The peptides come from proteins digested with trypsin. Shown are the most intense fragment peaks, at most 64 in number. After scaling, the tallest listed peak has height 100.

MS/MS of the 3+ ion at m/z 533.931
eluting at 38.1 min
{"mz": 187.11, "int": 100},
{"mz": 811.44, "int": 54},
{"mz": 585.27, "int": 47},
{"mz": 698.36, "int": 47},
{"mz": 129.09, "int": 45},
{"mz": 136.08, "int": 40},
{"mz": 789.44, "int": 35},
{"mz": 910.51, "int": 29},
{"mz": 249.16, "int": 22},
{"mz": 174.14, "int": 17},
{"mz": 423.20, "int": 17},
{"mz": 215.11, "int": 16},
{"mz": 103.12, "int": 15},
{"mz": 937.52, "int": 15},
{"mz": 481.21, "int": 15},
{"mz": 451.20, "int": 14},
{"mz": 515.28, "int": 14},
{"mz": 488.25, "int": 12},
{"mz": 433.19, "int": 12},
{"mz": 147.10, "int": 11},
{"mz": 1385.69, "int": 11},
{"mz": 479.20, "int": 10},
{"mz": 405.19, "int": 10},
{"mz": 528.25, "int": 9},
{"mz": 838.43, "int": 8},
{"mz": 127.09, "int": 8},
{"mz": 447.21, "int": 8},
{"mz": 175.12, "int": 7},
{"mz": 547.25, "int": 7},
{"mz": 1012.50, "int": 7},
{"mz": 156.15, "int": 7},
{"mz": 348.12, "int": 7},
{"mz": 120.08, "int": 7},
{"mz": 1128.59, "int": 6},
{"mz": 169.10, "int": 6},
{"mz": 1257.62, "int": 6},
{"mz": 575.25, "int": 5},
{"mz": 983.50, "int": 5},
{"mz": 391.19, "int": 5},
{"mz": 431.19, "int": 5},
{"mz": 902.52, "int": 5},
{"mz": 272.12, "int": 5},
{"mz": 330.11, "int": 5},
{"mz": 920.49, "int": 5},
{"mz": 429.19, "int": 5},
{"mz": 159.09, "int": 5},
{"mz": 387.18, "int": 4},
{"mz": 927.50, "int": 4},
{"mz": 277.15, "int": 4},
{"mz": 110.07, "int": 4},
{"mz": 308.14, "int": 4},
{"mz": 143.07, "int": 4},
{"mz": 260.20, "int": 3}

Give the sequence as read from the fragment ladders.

In neutral form, the 3+ precursor at m/z 533.931 has a mass of 1598.771 Da.

y series (read from the C-terminus; start 19.018, water plus a proton):
y1 175.12: +156.10 = R
y3 391.19: +216.07 = tentatively D + T, or E + S, order unknown
y4 528.25: +137.06 = H
y5 585.27: +57.02 = G
y6 698.36: +113.09 = L/I
y7 811.44: +113.08 = L/I
y8 910.51: +99.07 = V
y(n) 1128.59: +218.08 = tentatively A + M(+15.99), or M + S, order unknown
y(n) 1257.62: +129.03 = E
y(n) 1385.69: +128.07 = tentatively Q, or A + G, order unknown
Going from the last y ion to the whole peptide (MH+): 214.09 = tentatively D + V, order unknown

b-ion ladder, read starting at the N-terminus, from a single proton (1.007):
b2 215.11: +214.10 = tentatively D + V, order unknown
b3 272.12: +57.01 = G

b 272.12 plus y 1257.62 differs from the neutral mass plus two protons by 71.05 = A

Sequence with mass gaps: [214.10 Da]GAE[218.08 Da]VLLGH[216.07 Da]R. Read L as L or I.

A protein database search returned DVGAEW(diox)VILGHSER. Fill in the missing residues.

214.10: DV, 214.095 by calculation
218.08: W(diox), 218.069 by calculation
216.07: SE, 216.075 by calculation
Its calculated mass is 1598.769 Da, and the precursor gives 1598.771.

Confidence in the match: 90%
Annotated peaks: y1 at 175.12; y3 at 391.19; y4 at 528.25; y5 at 585.27; y6 at 698.36; y7 at 811.44; y8 at 910.51; y9 at 1128.59; y10 at 1257.62; y12 at 1385.69; b2 at 215.11; b3 at 272.12; a2 at 187.11; internal-EW(diox)-H2O at 330.11; internal-EW(diox) at 348.12; imm H at 110.07